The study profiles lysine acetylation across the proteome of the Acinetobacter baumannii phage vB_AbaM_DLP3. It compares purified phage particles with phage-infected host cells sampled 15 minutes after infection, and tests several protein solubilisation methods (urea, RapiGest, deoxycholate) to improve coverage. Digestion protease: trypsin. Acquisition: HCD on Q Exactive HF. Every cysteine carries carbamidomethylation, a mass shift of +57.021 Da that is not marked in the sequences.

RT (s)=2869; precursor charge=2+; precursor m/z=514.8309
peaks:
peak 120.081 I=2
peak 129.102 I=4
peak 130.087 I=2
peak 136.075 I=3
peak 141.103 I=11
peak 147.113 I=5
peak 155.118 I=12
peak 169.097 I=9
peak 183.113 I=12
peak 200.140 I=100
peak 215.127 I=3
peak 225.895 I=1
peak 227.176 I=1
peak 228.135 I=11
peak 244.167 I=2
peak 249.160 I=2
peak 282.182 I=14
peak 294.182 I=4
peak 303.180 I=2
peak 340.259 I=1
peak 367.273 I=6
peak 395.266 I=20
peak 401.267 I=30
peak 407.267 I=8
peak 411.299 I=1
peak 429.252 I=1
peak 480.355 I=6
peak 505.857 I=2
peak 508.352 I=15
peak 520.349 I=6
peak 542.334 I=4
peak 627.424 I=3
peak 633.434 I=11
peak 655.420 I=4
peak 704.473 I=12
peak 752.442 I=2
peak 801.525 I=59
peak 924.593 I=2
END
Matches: {"NIPALLLFK": 0.99}
PTMs: none
Explained intensity: 84%
Bond coverage: 7 of 8
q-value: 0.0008
Order not shown by the fragments: N1-I2
Matched peaks:
m/z 120.081: F immonium
m/z 129.102: y1-H2O
m/z 130.087: y1-NH3
m/z 141.103: internal-PA-CO
m/z 147.113: y1
m/z 169.097: internal-PA
m/z 200.140: a2
m/z 227.176: internal-LL
m/z 228.135: b2
m/z 282.182: internal-IPA
m/z 294.182: y2
m/z 340.259: internal-LLL
m/z 395.266: internal-IPAL
m/z 401.267: y7++
m/z 407.267: y3
m/z 411.299: internal-ALLL
m/z 508.352: internal-PALLL
m/z 520.349: y4
m/z 633.434: y5
m/z 655.420: internal-PALLLF
m/z 704.473: y6
m/z 801.525: y7